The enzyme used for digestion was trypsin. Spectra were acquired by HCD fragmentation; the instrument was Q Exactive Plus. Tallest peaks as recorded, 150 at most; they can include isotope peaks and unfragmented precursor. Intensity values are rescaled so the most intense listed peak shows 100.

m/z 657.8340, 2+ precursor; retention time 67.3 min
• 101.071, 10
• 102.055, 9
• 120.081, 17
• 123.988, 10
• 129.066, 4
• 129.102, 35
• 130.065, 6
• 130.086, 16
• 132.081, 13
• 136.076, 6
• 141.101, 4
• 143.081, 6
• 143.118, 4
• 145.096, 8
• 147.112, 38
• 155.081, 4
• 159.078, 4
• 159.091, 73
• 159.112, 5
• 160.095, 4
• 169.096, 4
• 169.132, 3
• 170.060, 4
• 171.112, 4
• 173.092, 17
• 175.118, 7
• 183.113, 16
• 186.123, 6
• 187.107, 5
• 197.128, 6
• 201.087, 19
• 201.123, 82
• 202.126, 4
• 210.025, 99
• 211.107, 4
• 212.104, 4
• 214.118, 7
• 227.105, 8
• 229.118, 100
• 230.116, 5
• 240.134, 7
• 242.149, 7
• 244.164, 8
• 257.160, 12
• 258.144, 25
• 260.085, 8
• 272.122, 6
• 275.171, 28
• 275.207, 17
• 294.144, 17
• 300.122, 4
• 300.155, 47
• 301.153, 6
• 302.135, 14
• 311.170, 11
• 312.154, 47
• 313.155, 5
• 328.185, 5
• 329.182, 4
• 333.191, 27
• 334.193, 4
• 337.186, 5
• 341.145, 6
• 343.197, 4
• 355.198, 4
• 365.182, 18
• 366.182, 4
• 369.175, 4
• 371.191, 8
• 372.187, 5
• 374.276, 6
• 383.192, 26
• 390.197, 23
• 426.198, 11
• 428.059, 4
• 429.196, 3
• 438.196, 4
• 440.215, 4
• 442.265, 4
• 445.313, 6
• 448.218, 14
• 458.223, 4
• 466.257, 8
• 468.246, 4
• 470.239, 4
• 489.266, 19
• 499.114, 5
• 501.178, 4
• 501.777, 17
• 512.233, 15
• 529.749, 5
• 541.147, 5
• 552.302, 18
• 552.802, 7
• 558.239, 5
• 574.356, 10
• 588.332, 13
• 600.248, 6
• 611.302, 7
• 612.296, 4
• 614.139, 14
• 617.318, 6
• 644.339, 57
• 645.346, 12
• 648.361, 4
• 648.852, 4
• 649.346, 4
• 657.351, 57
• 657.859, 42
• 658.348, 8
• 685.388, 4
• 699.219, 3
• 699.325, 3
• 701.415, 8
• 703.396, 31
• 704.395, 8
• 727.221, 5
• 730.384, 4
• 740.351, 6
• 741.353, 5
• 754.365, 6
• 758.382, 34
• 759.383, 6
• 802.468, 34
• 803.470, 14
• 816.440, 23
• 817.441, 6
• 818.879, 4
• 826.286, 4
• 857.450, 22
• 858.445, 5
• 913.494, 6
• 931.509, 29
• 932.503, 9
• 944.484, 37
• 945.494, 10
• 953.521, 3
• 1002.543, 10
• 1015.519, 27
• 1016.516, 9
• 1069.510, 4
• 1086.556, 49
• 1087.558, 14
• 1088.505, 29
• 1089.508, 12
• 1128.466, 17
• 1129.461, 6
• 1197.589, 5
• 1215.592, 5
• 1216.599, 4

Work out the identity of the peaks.
y1+	147.11
y2+	333.19
y3+	448.22
y5+	644.34
y6+	758.38
y7+	857.45
y8+	944.48
y9+	1015.52
y10+	1086.56
y11+	1215.59
b2+	229.12
b3+	300.16
b4+	371.19
b5+	458.22
y1-H2O+	129.10
y1-NH3+	130.09
y11-H2O+	1197.59
b2-H2O+	211.11
b5-H2O+	440.22
a2+	201.12
a4+	343.20
int(ASV-H2O)	240.13
int(ASV)	258.14
int(EAA)	272.12
int(VNP)	311.17
int(PVD)	312.15
int(AASV)	329.18
int(ASVN)	372.19
int(NPVD)	426.20
imm(E)	102.06
imm(W)	159.09
imm(W) M+1	160.10
a2+ M+1	202.13
int(PVD) M+1	313.16
y2+ M+1	334.19
y5+ M+1	645.35
y6+ M+1	759.38
y8+ M+1	945.49
y9+ M+1	1016.52
y10+ M+1	1087.56
y11+ M+1	1216.60

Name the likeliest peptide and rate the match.
VEAASVNPVDWK
Confidence: 90%
Not ruled out: none found

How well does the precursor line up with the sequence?
m/z calculated: 657.8381. Resulting error: -6.2 ppm.

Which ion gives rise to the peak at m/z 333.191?
m/z 333.191 is assigned as y2+, that is, the last 2 residues (WK), charge 1+.

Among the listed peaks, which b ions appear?
b2, b3, b4 and b5.